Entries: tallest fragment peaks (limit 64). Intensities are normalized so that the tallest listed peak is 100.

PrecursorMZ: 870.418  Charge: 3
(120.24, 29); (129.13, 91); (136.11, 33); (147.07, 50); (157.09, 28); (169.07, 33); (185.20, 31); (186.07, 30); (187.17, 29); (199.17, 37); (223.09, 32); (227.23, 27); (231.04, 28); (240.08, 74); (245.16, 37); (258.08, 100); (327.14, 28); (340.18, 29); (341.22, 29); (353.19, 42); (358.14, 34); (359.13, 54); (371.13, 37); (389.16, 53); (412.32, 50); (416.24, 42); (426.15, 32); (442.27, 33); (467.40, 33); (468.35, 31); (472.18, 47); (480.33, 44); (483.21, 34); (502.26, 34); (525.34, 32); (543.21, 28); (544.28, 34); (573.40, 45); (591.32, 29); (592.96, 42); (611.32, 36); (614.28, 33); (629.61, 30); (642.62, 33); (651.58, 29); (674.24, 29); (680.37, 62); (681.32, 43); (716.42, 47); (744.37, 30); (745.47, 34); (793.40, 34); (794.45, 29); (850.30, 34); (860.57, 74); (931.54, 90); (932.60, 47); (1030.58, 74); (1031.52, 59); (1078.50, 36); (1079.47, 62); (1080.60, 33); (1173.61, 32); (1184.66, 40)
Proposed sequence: GVGATENAEGFGTEQMVADTAALIEK
Est. probability: 90%
Molecular formula: C110H177N29O42S
Explained intensity: 28%
Precursor neutral mass: 2608.232 Da
Peak assignments: imm F = 120.24, a2 or y1-H2O = 129.13, y1 = 147.07, b2 = 157.09, y3 = 389.16, y4 = 502.26, y5 = 573.40, b7-H2O = 611.32, y7 = 745.47, y8 = 860.57, y9 = 931.54, y9 isotope = 932.60, y10 = 1030.58, y10 isotope = 1031.52

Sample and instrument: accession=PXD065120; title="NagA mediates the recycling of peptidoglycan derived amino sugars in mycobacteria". The sample under study is from Mycolicibacterium smegmatis. Conditions of this sample: material: whole cells; medium: Middlebrook 7H9; time: mid-exponential phase (OD600 0.8); genotype: wild type. For digestion, trypsin was used. The instrument used was Orbitrap Fusion. Expect fragment mass errors of up to 0.5 m/z.